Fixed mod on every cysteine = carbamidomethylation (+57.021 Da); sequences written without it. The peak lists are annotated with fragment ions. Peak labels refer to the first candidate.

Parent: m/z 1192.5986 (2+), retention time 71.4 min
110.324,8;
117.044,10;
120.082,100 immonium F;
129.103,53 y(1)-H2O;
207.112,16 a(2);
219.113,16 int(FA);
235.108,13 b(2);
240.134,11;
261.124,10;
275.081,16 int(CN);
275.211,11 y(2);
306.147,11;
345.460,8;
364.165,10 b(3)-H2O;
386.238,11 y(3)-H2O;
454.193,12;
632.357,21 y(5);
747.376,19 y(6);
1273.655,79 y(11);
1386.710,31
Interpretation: FSFASACNLLGLEVQDLDEKK (prob. 90%)
PTMs: only the fixed ones
Chemical formula: C105H166N26O35S
Calculated mass: 2383.1730 Da
Matched intensity: 78%
Backbone bonds with an ion: 5 of 20
Observed mass: 2383.183 Da

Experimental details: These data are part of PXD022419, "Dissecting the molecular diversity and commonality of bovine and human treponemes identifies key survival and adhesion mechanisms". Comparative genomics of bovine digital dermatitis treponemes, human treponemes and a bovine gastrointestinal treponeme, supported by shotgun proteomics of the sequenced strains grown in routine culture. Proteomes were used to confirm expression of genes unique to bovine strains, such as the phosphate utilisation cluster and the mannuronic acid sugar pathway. Recorded for this sample: material: cell pellet. Digestion was done with trypsin. Measured on Q Exactive.